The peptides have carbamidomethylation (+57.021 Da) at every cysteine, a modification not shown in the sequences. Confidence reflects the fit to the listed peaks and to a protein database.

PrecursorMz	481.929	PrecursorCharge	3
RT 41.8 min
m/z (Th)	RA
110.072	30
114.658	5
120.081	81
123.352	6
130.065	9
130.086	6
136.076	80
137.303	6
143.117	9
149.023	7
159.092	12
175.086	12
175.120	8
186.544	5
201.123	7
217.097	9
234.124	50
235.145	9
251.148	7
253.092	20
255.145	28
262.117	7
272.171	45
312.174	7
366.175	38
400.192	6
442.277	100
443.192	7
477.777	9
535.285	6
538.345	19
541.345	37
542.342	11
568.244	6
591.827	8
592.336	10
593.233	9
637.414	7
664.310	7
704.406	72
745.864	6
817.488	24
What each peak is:
- 442.277: y_4
- 120.081: imm(F)
- 136.076: imm(Y)
- 704.406: y_6
- 234.124: a_2
- 272.171: y_2
- 366.175: internal LDH
- 541.345: y_5
- 110.072: imm(H)
- 255.145: y_2-NH3
- 817.488: y_7
- 253.092: internal DH
- 477.777: y_8++
- 591.827: y_10++
- 175.120: y_1
- 251.148: internal HL
- 262.117: b_2
- 535.285: y_9++
Peptide call: NFLDHLYVGIPR
Confidence: high
Modifications: none; Elemental formula: C68H102N18O17; Calculated monoisotopic mass: 1442.7670 Da; Backbone bonds with an ion: 9 of 11; Protein's organism: Homo sapiens; Observed mass: 1442.765 Da; Order taken from the database: N1-F2, G9-I10

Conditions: The origin of the sample is Homo sapiens. Recorded for this sample: run type: fraction series; strain: Hep3B; material: cells; health: hepatocellular carcinoma; method: Q Exactive, data-dependent LC-MS/MS; fraction: fraction 17. Fragmentation | HCD.